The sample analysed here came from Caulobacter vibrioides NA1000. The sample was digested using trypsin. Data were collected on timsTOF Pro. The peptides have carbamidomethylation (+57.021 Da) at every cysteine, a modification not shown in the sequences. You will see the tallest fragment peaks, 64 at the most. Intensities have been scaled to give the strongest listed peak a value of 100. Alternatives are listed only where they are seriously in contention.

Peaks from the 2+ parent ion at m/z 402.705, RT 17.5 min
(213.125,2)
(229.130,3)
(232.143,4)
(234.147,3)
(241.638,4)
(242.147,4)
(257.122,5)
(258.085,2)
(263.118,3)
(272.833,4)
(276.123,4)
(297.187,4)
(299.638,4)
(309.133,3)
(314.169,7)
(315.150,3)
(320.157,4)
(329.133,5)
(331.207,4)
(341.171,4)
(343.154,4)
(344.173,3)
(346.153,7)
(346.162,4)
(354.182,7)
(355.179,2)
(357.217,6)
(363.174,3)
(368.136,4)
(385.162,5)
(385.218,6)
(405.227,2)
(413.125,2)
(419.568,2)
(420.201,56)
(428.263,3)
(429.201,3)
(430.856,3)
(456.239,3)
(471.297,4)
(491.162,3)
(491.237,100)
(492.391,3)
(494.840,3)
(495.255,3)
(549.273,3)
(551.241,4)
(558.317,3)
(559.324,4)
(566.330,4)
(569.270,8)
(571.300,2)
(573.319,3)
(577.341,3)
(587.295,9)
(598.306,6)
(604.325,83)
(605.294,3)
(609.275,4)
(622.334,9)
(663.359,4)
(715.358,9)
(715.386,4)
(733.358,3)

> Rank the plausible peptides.
AELAGMGR, 99%

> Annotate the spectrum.
| m/z | ion |
|---|---|
| 232.14 | y2 |
| 242.15 | LAG internal |
| 314.17 | b3 |
| 346.15 | y3-NH3 |
| 420.20 | y4 |
| 491.24 | y5 |
| 587.30 | y6-NH3 |
| 604.33 | y6 |
| 715.36 | y7-H2O |
| 733.36 | y7 |